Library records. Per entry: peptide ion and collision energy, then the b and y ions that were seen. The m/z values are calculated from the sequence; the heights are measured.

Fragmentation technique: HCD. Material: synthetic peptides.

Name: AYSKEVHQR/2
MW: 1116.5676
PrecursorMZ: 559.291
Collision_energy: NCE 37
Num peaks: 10
175.119 999 y1
235.108 131 b2
303.178 88 y2
398.725 166 y6^2
442.241 286 y7^2
523.773 93 y8^2
539.305 354 y4
668.347 646 y5
796.442 123 y6
883.474 522 y7

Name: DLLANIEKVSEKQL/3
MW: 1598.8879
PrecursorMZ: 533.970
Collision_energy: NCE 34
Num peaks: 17
132.102 222 y1
229.118 999 b2
260.160 275 y2
342.202 163 b3
388.255 106 y3
480.772 67 y8^2
517.298 89 y4
537.314 101 y9^2
594.335 371 y10^2
604.330 242 y5
629.854 906 y11^2
686.396 785 y12^2
703.398 171 y6
831.493 179 y7
960.536 277 y8
1073.620 69 y9
1187.663 56 y10

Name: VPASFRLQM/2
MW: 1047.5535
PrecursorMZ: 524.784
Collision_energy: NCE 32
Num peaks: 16
150.058 54 y1
197.128 111 b2
268.166 32 b3
278.117 13 y2
355.198 7 b4
391.201 15 y3
391.205 15 y6^2
450.259 7 b8^2
475.250 999 y8^2
547.302 42 y4
658.367 20 b6
694.370 106 y5
781.403 656 y6
852.440 884 y7
899.510 15 b8
949.492 325 y8

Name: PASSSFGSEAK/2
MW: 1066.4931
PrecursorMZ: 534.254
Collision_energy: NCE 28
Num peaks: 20
147.113 84 y1
169.097 828 b2
218.150 216 y2
256.129 214 b3
343.161 63 b4
347.193 22 y3
430.193 41 b5
434.225 34 y4
450.209 11 y9^2
485.727 5 y10^2
491.246 135 y5
577.262 23 b6
634.283 8 b7
638.314 138 y6
725.346 160 y7
812.378 200 y8
850.358 60 b9
899.411 999 y9
921.395 27 b10
970.448 454 y10

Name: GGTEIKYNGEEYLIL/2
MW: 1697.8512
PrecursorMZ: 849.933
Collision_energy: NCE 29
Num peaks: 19
132.102 37 y1
216.098 36 b3
245.186 410 y2
345.140 108 b4
458.225 132 b5
525.249 103 b10^2
586.320 56 b6
589.770 382 b11^2
671.302 209 b12^2
727.844 41 b13^2
749.383 102 b7
784.386 32 b14^2
863.426 97 b8
920.447 50 b9
1049.490 149 b10
1178.532 999 b11
1241.641 31 y10
1341.596 587 b12
1454.680 400 b13

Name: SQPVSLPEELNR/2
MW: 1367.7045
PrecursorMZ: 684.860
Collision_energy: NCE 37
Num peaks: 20
175.119 116 y1
216.098 422 b2
289.162 33 y2
313.151 41 b3
379.196 42 y6^2
402.246 115 y3
412.219 12 b4
435.738 7 y7^2
499.251 4 b5
531.289 152 y4
577.314 13 y10^2
612.335 2 b6
641.344 3 y11^2
660.331 40 y5
757.384 999 y6
870.468 147 y7
957.500 702 y8
967.473 4 b9
1056.568 140 y9
1153.621 551 y10

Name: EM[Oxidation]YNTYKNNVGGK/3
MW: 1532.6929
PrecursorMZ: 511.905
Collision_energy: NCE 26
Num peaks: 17
147.113 27 y1
204.134 25 y2
261.156 152 y3
277.085 31 b2
294.659 5 y6^2
358.706 76 y7^2
360.224 45 y4
440.238 126 y8^2
474.267 40 y5
490.762 262 y9^2
547.783 337 y10^2
588.310 158 y6
629.315 999 y11^2
655.239 5 b5
702.832 56 y12^2
879.468 26 y8
980.516 14 y9